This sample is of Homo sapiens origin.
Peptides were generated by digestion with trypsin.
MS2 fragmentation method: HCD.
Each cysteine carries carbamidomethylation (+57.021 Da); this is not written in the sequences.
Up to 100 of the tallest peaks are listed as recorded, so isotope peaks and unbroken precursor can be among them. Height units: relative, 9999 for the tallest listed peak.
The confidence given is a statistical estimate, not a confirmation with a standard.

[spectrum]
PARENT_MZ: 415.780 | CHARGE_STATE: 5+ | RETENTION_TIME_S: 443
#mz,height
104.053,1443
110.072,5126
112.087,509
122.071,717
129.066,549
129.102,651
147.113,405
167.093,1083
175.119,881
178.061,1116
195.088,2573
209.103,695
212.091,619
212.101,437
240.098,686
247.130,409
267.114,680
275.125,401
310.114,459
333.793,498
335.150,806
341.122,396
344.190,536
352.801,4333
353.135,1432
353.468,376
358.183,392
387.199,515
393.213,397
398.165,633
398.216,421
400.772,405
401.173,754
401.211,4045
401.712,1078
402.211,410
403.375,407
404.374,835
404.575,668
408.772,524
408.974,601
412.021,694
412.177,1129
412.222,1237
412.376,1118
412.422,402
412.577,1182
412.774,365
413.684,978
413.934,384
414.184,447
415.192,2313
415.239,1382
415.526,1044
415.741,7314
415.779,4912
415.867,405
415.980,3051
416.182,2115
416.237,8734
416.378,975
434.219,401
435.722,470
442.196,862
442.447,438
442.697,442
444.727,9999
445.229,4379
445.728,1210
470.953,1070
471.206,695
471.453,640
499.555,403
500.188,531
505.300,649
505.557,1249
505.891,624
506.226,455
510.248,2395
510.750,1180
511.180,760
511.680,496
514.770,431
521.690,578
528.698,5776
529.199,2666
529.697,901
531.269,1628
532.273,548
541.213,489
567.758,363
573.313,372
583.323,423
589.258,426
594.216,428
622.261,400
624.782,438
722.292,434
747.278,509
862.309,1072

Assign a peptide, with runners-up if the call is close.
[+42.0106]-GHDGGHSHGGDMSNRPVCR, 99%

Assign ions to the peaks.
104.053 (immonium M), 110.072 (immonium H), 112.087 (immonium R-NH3), 167.093 (internal GH-CO), 175.119 (y1), 195.088 (internal GH), 209.103 (a2), 310.114 (internal HDG), 335.150 (y2), 344.190 (y5^2), 352.801 (b11^3), 353.135 (b11^3 isotope), 353.468 (b11^3 2nd isotope), 358.183 (internal SNR), 401.211 (y6^2), 401.712 (y6^2 isotope), 402.211 (y6^2 2nd isotope), 412.177 (parent-H2O^5), 412.376 (parent-NH3^5), 412.577 (parent-NH3^5 isotope), 412.774 (parent-NH3^5 2nd isotope), 415.779 (parent^5), 415.980 (parent^5 isotope), 416.182 (parent^5 2nd isotope), 434.219 (y3), 435.722 (y7-H2O^2), 444.727 (y7^2), 445.229 (y7^2 isotope), 445.728 (y7^2 2nd isotope), 510.248 (y8^2), 510.750 (y8^2 isotope), 528.698 (b11^2), 529.199 (b11^2 isotope), 529.697 (b11^2 2nd isotope), 531.269 (y4), 532.273 (y4 isotope), 567.758 (y9^2), 594.216 (b12^2), 624.782 (y11^2)